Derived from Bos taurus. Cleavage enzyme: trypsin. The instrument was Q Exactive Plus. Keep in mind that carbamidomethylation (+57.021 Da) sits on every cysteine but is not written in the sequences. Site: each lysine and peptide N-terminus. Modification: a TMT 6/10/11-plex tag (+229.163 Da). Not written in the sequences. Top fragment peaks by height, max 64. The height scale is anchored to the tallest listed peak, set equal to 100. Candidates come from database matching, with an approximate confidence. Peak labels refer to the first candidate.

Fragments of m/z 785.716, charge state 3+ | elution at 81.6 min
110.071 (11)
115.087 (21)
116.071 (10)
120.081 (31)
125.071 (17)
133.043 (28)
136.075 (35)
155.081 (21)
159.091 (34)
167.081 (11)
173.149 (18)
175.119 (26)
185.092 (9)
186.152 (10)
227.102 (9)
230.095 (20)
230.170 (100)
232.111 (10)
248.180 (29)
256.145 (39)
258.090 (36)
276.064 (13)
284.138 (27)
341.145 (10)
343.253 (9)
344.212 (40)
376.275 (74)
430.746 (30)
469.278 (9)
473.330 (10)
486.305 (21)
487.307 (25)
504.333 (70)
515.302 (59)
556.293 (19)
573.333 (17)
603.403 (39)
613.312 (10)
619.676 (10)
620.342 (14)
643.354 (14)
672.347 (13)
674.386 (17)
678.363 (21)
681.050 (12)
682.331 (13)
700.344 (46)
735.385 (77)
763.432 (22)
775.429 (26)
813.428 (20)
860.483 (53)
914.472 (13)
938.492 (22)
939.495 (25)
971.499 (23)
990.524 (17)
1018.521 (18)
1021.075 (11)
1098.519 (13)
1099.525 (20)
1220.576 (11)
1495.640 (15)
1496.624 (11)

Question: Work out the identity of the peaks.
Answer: imm(C(cam)) 133.043, imm(Y) 136.075, imm(W) 159.091, intact tag 230.170, b1 343.253, y1 376.275, y5++ 430.746, a3 487.307, y2 504.333, b3 515.302, y3 603.403, b4 678.363, b5 735.385, y4 763.432, y5 860.483, a7 990.524, b7 1018.521, b9 1220.576, b11 1495.640

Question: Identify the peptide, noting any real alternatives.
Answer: LGDYGPWSDCDPCVQK (high)

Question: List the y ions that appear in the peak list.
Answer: y1, y2, y3, y4 and y5.

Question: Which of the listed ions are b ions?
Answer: b1, b3, b4, b5, b7, b9 and b11.

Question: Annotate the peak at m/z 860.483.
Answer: m/z 860.483 is labelled y5, which refers to the last 5 residues (PCVQK), charge 1+.

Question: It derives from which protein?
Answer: Complement component C6 (C6, Q29RU4), residues 84 to 99.